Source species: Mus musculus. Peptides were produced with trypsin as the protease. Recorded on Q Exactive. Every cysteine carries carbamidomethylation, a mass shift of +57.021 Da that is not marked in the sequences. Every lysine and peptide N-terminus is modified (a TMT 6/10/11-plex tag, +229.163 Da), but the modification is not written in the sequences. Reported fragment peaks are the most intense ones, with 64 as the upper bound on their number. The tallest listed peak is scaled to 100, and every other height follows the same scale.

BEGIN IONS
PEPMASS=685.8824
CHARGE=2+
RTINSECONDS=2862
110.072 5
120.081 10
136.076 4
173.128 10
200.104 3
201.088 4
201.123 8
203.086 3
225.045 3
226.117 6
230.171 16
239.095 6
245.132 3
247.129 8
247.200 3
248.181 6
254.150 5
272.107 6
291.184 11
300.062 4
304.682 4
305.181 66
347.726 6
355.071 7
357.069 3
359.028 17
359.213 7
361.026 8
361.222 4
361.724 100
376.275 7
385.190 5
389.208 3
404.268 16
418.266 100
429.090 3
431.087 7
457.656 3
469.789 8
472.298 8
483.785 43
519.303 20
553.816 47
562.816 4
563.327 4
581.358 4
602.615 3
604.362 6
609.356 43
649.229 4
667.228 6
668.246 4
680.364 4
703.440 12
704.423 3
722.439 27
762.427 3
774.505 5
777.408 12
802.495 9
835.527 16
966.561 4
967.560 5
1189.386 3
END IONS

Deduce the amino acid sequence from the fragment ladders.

The precursor ion (m/z 685.8824, charge 2+) has a neutral mass of 1369.750 Da.

From a start of one proton (1.007), the b ions read from the N-terminal end:
b1 359.213: +358.206 = E with the terminal +229.16
b2 472.298: +113.085 = L/I
b3 609.356: +137.058 = H
b4 722.439: +113.083 = L/I
b5 835.527: +113.088 = L/I
b6 966.561: +131.034 = M
From the last b ion to the whole peptide (MH+, less water): 386.19 = an unread stretch

Partial sequence: ELHLLM[gap 386.19]. Mass does not tell L from I, so L stands for either.

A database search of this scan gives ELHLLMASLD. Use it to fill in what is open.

ASLD weighs 386.180, for the gap of 386.19.
Calculated mass 1369.748 Da; observed 1369.750 Da.

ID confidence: high, 99%
Peaks accounted for: imm H 110.072, int SL-CO 173.128, int SL 201.123, int MA 203.086, tag ion 230.171, int LM 245.132, y2 247.129, b1 359.213, b5^2+ 418.266, b2 472.298, b6^2+ 483.785, b7^2+ 519.303, b8-H2O^2+ 553.816, b8^2+ 562.816, a3 581.358, b3 609.356, b4-H2O 704.423, b4 722.439, b5 835.527, b6 966.561